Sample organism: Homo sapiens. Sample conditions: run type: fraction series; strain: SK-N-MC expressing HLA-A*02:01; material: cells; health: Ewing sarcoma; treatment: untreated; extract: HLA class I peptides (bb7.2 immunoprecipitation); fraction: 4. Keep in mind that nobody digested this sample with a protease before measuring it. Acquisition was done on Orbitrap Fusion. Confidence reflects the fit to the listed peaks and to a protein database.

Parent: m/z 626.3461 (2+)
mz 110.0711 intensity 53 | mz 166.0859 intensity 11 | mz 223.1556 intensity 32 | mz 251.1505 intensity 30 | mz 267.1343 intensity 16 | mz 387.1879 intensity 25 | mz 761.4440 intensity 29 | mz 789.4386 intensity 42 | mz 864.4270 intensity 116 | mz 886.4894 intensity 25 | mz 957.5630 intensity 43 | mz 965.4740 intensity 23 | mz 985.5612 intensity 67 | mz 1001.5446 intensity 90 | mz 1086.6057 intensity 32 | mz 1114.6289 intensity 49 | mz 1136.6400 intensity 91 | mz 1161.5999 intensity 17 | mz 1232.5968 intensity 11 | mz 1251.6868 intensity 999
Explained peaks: y1+ +F at 166.0859; y2+ +T at 267.1343; y9+ at 1001.5446; y10+ +L at 1114.6289; b2+ +HL at 251.1505; b7+ at 789.4386; b8+ +P at 886.4894; b9+ +V at 985.5612; b10+ +T at 1086.6057; a2+ at 223.1556; a7+ at 761.4440; a9+ at 957.5630; p+ at 1251.6868; imm H at 110.0711
Peptide: HLGDRPIPVTF (99%)
Mass error: +0.4 ppm
Matched intensity: 84%
Bond coverage: 6 of 10
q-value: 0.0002
Source protein: TraB domain-containing protein (TRABD, Q9H4I3)
Species: Homo sapiens
Order not shown by the fragments: G3-I7